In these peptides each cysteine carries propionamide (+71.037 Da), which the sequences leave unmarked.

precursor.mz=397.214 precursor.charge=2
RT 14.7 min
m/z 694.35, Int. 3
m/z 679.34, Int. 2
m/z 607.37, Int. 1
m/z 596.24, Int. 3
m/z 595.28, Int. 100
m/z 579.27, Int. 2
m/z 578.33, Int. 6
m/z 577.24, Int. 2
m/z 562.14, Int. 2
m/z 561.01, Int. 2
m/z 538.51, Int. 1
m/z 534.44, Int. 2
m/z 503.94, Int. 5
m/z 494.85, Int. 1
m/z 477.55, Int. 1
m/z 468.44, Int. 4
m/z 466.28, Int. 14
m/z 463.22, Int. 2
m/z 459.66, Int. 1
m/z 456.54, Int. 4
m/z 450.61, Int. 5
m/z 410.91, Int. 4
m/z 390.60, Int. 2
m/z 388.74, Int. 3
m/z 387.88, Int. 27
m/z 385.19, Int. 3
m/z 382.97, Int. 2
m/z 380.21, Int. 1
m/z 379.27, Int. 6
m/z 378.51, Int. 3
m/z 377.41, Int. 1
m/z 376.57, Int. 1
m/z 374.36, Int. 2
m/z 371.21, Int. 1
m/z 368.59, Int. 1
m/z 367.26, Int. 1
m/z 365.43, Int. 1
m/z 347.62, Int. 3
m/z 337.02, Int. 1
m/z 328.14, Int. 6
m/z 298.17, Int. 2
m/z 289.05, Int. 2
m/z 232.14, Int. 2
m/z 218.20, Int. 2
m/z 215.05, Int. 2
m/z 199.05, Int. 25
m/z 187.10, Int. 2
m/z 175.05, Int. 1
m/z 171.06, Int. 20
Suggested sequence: VVEAYGR (prob. 98%)
Elemental formula: C35H56N10O11
Calculated mass: 792.4130 Da
Intensity explained: 73%
Cleavages seen: 4 of 6
Measured neutral mass: 792.413 Da
Order not fixed by the main ion series: A4-Y5, G6-R7
Fragment matches: 171.06 a2; 199.05 b2; 215.05 y2-NH3; 232.14 y2; 298.17 y5^2+; 328.14 b3; 387.88 precursor-H2O^2+; 466.28 y4; 577.24 y5-H2O; 578.33 y5-NH3; 579.27 y5-NH3 iso1; 595.28 y5; 596.24 y5 iso1; 694.35 y6

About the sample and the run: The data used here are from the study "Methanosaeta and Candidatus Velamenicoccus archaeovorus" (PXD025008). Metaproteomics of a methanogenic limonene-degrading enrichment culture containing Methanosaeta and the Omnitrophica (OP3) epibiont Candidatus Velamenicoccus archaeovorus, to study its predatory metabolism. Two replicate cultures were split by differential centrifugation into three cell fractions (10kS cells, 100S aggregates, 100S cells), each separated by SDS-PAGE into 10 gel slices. Proteins were subjected to digestion with trypsin. Spectra were acquired by CID fragmentation; the instrument was LTQ Orbitrap Velos. The fragment scans are low resolution (about ±0.5 m/z).